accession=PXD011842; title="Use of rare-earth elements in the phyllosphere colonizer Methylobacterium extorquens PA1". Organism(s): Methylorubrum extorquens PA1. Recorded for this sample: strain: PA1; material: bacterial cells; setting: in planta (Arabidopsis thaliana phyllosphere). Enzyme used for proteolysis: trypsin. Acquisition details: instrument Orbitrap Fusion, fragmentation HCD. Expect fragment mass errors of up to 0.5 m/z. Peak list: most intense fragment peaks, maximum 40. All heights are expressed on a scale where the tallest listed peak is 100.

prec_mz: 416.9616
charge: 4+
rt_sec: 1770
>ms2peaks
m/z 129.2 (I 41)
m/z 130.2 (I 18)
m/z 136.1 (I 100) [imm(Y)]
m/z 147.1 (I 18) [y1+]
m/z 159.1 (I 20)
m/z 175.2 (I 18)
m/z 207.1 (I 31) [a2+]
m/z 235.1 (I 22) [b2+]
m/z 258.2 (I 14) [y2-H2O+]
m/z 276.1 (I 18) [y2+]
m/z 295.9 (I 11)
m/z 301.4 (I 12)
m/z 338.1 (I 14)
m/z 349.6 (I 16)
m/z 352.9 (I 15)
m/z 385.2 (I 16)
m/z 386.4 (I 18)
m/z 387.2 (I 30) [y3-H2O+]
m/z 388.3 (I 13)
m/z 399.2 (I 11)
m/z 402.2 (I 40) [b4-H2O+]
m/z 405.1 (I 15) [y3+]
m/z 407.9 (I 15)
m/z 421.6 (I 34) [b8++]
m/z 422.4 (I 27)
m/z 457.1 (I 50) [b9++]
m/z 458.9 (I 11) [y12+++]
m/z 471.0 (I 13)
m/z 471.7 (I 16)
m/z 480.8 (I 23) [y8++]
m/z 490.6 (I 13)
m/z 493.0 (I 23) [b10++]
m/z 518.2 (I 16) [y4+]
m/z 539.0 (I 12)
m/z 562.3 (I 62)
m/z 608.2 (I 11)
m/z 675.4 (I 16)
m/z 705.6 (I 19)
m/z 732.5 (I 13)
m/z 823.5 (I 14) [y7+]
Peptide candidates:
#1 AYGKDAVHAAYLEEK, very strong
Theoretical neutral mass: 1663.8206 Da | Precursor error: -2.0 ppm | Intensity explained: 51% | Cleavages seen: 10 of 14 | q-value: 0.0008 | Precursor neutral mass: 1663.817 Da | Residues the ladder does not order: A1-Y2, K4-V7